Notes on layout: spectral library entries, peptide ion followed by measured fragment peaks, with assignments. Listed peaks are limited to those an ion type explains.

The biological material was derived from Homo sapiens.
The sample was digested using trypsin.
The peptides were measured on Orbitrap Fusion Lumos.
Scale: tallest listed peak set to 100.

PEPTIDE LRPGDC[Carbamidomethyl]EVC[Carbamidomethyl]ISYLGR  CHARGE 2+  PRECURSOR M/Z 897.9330
158.091(8.7) (y1-NH3)
175.118(25.0) (y1)
215.113(9.6) (y2-NH3)
232.139(10.9) (y2)
253.165(86.9) (b2-NH3)
270.109(8.7) (PGD internal)
270.192(41.0) (b2)
539.293(74.7) (b5)
544.239(8.5) (b9(2+))
595.317(17.5) (y5)
635.293(10.3) (b11-H2O(2+))
763.340(43.1) (y13(2+))
828.374(10.7) (b7)
832.880(12.4) (y14-NH3(2+))
868.432(26.9) (y7)
888.934(19.1) (p-H2O(2+))
889.423(28.8) (p-NH3(2+))
927.429(15.4) (b8)
967.505(20.9) (y8)
1172.558(11.9) (a10)
1200.548(10.7) (b10)
1256.574(98.6) (y10)
1371.599(7.6) (y11)
1450.639(9.4) (b12)
1525.676(100.0) (y13)
1620.765(10.3) (b14)
1621.760(11.3) (b14 13C)
Conf.: 0.99